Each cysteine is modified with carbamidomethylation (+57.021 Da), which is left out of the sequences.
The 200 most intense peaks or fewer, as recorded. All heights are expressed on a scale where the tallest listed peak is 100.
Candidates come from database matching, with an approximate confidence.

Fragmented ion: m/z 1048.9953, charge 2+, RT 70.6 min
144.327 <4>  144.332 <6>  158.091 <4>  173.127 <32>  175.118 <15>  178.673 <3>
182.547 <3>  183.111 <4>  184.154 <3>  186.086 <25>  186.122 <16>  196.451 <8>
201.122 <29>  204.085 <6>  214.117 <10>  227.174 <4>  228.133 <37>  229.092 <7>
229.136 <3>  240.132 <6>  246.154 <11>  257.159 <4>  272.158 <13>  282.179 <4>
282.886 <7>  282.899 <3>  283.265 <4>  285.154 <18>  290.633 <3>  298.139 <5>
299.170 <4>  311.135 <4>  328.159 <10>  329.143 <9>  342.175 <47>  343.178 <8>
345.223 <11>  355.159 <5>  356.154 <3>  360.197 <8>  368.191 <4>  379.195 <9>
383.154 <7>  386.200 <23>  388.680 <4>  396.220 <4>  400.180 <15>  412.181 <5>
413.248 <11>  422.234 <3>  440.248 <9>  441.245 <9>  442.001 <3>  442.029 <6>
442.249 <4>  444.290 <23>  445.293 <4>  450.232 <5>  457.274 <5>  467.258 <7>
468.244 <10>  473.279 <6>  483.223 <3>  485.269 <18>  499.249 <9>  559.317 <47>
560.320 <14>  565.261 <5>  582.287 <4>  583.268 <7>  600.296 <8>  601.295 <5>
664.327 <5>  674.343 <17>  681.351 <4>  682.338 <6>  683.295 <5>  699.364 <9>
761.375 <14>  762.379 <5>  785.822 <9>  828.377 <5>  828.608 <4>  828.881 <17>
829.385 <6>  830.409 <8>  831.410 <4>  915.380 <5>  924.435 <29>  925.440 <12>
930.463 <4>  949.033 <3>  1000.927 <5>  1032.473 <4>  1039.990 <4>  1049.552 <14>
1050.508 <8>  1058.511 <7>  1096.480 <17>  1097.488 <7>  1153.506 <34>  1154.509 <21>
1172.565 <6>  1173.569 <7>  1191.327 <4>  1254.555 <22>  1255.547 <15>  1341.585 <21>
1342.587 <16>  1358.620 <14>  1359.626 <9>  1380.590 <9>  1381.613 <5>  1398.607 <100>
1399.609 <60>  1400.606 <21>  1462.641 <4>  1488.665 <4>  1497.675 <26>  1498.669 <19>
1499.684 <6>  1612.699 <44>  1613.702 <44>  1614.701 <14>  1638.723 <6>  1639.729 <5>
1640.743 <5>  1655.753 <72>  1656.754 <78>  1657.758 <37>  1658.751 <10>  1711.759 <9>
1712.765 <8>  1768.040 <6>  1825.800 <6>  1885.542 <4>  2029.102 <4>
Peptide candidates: {"TVANVDVGSTGGDYSN(deam)DVVAR": "confident"}
PTMs: deamidation on N16
Formula: C86H137N25O36
Precursor mass error: +4.9 ppm
Bond coverage: 19 of 20
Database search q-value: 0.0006
Species: Sparus aurata
Measured neutral mass: 2095.976 Da
Residues whose order the peaks leave open: T1-V2
Annotation:
1398.607,y14
1399.609,y14 M+1
559.317,y5
1612.699,y16
1613.702,y16 M+1
1153.506,y11
173.127,a2
201.122,b2
924.435,y8
1497.675,y15
186.086,int. AN
386.200,b4
444.290,y4
1254.555,y12
1341.585,y13
1400.606,y14 M+2
1154.509,y11 M+1
1498.669,y15 M+1
485.269,b5
285.154,int. VAN
1096.480,y10
674.343,y6
1342.587,y13 M+1
186.122,int. NV-CO
400.180,int. ANVD
175.118,y1
560.320,y5 M+1
1614.701,y16 M+2
761.375,y7
272.158,b3
925.440,y8 M+1
246.154,y2
345.223,y3
214.117,int. NV
468.244,b5-NH3
1711.759,y17
329.143,int. NVD
1380.590,y14-H2O
699.364,b7
600.296,b6
1712.765,y17 M+1
467.258,b5-H2O
1058.511,b12
583.268,b6-NH3
1097.488,y10 M+1
1499.684,y15 M+2
682.338,b7-NH3
1825.800,y18
457.274,a5
601.295,b6 M+1
762.379,y7 M+1
368.191,b4-H2O
582.287,b6-H2O
158.091,y1-NH3
183.111,b2-H2O
681.351,b7-H2O
445.293,y4 M+1

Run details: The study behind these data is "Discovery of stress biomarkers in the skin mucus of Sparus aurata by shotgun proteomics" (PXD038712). Sample: Sparus aurata. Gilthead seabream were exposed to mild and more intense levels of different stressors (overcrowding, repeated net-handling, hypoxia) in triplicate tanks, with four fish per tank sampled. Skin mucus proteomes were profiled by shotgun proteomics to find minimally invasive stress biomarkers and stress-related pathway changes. Sample conditions: material: skin mucus; treatment: hypoxia. The protease used was trypsin. Measured on Q Exactive.